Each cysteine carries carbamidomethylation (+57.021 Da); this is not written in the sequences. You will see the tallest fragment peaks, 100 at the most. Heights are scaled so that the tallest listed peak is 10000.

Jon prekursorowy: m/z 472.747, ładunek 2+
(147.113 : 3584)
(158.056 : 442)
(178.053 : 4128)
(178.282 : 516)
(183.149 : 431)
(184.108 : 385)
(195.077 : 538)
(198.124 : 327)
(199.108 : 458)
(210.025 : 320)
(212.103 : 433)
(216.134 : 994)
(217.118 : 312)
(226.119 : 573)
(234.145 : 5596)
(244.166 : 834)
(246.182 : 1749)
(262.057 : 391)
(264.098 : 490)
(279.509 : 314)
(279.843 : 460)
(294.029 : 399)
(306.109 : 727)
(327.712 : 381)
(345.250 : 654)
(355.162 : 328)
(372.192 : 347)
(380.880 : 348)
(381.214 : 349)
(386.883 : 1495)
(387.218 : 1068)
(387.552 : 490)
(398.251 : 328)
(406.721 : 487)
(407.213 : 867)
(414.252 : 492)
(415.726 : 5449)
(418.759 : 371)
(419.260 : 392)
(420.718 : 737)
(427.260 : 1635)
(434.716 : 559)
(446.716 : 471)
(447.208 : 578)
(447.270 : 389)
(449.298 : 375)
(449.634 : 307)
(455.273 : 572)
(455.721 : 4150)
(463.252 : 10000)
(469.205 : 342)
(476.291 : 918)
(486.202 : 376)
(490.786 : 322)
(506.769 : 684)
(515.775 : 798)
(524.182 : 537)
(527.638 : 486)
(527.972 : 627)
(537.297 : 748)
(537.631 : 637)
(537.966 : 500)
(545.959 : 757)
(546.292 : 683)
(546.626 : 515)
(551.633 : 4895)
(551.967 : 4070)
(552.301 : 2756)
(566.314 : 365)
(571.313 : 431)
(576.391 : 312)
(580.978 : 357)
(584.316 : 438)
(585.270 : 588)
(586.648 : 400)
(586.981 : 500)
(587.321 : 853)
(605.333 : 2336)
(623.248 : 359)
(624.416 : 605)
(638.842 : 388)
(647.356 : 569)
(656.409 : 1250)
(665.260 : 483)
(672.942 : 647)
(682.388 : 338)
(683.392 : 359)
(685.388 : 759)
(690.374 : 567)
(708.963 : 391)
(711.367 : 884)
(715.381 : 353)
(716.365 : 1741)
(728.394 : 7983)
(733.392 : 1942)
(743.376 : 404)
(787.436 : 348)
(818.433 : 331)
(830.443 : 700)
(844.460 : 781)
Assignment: NPQEMVVK
Probability: 99%
Other contenders: none
Mods: none; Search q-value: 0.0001
Peak labels: 147.11 = y1; 246.18 = y2; 345.25 = y3; 476.29 = y4; 605.33 = y5; 733.39 = y6; 830.44 = y7; 415.73 = y7++; 212.10 = b2; 469.21 = b4; 587.32 = y5-H2O; 715.38 = y6-H2O; 716.37 = y6-NH3; 406.72 = y7-H2O++; 407.21 = y7-NH3++; 195.08 = b2-NH3; 184.11 = a2; 355.16 = internal PQE; 486.20 = internal PQEM; 585.27 = internal PQEMV

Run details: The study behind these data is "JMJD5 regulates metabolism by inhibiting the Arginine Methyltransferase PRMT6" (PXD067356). The study's record names Homo sapiens and Mus musculus. Recorded for this sample: genotype: JMJD5 wild type. The peptides result from digestion with trypsin. The instrument was Orbitrap Fusion Lumos, and the fragmentation method was HCD.